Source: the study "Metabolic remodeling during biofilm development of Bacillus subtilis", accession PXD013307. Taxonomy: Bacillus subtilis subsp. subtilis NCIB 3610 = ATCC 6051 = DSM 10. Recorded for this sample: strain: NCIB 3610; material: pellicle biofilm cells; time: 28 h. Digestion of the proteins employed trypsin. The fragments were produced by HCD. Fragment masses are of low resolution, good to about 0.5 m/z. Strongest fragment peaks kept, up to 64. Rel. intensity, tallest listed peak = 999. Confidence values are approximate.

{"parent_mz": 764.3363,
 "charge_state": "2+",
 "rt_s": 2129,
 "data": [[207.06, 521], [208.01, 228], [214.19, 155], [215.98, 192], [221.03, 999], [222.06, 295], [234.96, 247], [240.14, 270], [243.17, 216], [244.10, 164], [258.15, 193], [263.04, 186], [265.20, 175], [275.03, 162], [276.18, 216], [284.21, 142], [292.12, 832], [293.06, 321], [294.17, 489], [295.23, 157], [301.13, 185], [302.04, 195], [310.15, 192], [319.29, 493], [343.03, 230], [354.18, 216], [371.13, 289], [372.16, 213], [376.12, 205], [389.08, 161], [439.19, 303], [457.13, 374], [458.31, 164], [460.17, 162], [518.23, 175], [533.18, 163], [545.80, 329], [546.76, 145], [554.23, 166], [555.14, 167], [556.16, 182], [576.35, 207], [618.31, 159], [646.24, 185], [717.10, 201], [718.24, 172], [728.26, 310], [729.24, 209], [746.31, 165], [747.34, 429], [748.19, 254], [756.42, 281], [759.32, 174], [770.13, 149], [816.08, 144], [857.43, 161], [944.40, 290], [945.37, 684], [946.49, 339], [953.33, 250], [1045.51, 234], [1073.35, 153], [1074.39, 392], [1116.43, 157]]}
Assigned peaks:
- b2, 221.03
- y2-H2O, 276.18
- b3, 292.12
- y2, 294.17
- y3-H2O, 439.19
- y3, 457.13
- a5 or y4, 556.16
- y6, 728.26
- y7, 857.43
- y8, 944.40
- y9, 1073.35
Matches:
1) GYAYESEGDVYFK - 99%
Calculated monoisotopic mass: 1526.6565 Da; Precursor error: +1.0 ppm; Backbone bonds with an ion: 8 of 12; From protein: Cysteine--tRNA ligase (cysS, Q06752); Position in protein: 133-145; Measured neutral mass: 1526.658 Da; Order taken from the database: G1-Y2, G8-V10, F12-K13